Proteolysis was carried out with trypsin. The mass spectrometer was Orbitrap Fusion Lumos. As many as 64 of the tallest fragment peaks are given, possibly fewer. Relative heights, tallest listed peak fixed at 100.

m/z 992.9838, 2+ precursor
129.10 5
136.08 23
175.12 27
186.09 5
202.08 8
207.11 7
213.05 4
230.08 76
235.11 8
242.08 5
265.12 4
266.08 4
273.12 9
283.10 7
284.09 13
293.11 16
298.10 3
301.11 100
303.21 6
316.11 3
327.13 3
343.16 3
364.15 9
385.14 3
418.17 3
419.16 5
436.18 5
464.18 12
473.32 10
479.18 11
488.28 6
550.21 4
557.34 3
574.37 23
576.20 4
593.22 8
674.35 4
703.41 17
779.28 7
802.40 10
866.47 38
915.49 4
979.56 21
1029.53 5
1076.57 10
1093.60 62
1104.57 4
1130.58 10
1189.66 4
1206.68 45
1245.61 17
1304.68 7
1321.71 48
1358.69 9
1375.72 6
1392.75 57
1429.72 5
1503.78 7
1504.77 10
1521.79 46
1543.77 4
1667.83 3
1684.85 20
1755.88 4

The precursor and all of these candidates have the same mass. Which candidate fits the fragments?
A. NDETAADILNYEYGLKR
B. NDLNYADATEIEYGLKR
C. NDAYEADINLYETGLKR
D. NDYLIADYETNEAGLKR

C, NDAYEADINLYETGLKR. Matched b and y ions: 5 for A, 6 for B, 19 for C and 5 for D.

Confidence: 99%
Identified fragments: 175.12 [y1], 303.21 [y2], 473.32 [y4], 574.37 [y5], 703.41 [y6], 866.47 [y7], 979.56 [y8], 1093.60 [y9], 1206.68 [y10], 1321.71 [y11], 1392.75 [y12], 1521.79 [y13], 1684.85 [y14], 1755.88 [y15], 230.08 [b2], 301.11 [b3], 464.18 [b4], 593.22 [b5], 779.28 [b7], 557.34 [y5-17], 1076.57 [y9-17], 1189.66 [y10-17], 1304.68 [y11-17], 1375.72 [y12-17], 1503.78 [y13-18], 1504.77 [y13-17], 1667.83 [y14-17], 213.05 [b2-17], 283.10 [b3-18], 284.09 [b3-17], 576.20 [b5-17], 202.08 [a2], 273.12 [a3], 436.18 [a4], 207.11 [int AY-28], 235.11 [int AY], 265.12 [int YE-28], 293.11 [int YE], 298.10 [int EAD-18], 316.11 [int EAD], 343.16 [int DIN], 364.15 [int AYE], 479.18 [int DAYE], 136.08 [immonium Y]
Likely also present: GQEQNALDTNLGAADEIAR (2+), giving 186.09 [b2], 488.28 [y4], 674.35 [y6], 802.40 [y8], 915.49 [y9], 1029.53 [y10], 1130.58 [y11], 1245.61 [y12], 1358.69 [y13], 1429.72 [y14], 1543.77 [y15]